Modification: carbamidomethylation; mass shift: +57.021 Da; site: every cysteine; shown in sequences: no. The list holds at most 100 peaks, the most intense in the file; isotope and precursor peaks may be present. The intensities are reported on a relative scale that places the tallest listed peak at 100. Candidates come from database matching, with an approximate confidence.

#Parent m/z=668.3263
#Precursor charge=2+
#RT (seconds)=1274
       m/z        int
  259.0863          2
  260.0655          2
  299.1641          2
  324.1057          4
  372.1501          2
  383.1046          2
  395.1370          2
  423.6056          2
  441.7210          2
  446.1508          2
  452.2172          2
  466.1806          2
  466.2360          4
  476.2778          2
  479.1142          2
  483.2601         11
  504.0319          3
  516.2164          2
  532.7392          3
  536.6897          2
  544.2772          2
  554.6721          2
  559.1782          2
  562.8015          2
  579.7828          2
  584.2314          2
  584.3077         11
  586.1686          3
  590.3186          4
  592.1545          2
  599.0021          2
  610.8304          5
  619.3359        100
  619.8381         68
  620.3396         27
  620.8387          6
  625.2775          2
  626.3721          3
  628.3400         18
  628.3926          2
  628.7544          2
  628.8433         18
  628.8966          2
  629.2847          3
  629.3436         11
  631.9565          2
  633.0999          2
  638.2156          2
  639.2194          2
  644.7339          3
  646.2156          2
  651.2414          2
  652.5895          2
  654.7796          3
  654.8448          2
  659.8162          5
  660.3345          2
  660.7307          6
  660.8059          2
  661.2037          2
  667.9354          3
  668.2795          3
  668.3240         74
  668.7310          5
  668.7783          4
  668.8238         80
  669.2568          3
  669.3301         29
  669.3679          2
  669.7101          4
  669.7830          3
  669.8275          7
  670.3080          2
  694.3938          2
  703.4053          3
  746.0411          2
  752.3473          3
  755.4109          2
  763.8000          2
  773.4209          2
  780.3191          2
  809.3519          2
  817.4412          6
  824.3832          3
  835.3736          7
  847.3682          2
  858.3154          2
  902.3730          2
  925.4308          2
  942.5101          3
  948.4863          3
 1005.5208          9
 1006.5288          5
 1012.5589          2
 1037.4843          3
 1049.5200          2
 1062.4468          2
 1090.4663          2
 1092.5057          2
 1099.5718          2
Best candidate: RS(ph)APFLTPGPGR
Match confidence: 40%
Precursor neutral mass: 1334.638 Da
Fragment annotation: 324.1057 is b2, 395.1370 is b3, 466.2360 is y5-NH3, 483.2601 is y5, 584.3077 is y6, 619.3359 is p-H3PO4++, 619.8381 is p-H3PO4++ M+1, 620.3396 is p-H3PO4++ M+2, 620.8387 is p-H3PO4++ M+3, 659.8162 is p-NH3++, 668.3240 is p++, 668.8238 is p++ M+1, 669.3301 is p++ M+2, 752.3473 is b6, 755.4109 is b7-H3PO4, 835.3736 is b7-H2O, 1012.5589 is y10

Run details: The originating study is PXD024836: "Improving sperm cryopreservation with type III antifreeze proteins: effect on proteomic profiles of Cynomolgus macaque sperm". Experimental condition: organism: Macaca fascicularis; material: sperm. enzyme=trypsin. Measured on timsTOF Pro.